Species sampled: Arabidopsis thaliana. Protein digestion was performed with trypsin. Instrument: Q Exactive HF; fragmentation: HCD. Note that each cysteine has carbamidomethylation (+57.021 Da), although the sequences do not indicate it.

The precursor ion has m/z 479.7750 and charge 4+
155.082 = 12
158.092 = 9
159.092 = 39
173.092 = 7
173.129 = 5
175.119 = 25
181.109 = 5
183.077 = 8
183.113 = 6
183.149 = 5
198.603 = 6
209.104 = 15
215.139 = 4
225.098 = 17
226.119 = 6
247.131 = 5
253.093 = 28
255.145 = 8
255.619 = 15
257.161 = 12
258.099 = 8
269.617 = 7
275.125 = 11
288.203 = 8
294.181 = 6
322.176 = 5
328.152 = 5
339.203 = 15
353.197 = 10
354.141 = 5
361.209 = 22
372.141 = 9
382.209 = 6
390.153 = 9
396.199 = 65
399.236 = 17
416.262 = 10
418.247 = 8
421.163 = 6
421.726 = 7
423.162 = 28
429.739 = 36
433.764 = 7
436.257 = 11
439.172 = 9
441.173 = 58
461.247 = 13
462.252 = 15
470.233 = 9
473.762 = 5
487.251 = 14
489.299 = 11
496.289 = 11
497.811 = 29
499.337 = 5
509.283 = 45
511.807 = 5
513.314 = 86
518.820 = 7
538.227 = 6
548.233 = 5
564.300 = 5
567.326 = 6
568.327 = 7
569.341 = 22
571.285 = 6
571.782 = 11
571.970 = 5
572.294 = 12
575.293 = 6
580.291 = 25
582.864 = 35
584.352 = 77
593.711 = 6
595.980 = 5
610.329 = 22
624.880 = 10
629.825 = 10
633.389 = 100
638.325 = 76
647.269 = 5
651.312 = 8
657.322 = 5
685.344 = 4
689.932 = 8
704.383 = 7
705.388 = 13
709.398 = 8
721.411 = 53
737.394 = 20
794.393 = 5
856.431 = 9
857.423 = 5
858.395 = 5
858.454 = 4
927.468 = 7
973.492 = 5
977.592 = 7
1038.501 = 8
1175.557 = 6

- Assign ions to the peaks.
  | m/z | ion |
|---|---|
| 499.337 | y4 |
| 497.811 | y8^2 |
| 582.864 | y10^2 +GI |
| 633.389 | y11^2 +T |
| 689.932 | y12^2 +I |
| 225.098 | b2 +HS |
| 354.141 | b3 +E |
| 441.173 | b4 +S |
| 538.227 | b5 +P |
| 269.617 | b5^2 |
| 651.312 | b6 +I |
| 977.592 | y8-NH3 |
| 489.299 | y8-NH3^2 |
| 624.880 | y11-NH3^2 |
| 423.162 | b4-H2O |
| 399.236 | internal IRE |
| 496.289 | internal PIRE |

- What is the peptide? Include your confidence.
  HSESPITGIPIREVRPK, probability 99%

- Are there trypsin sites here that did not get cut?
  The count is 1, after R12.

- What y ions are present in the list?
  y4, y8, y10, y11 and y12.

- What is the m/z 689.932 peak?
  The ion y12^2 accounts for m/z 689.932: the last 12 residues (ITGIPIREVRPK), charge 2+.

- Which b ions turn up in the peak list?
  b2, b3, b4, b5 and b6.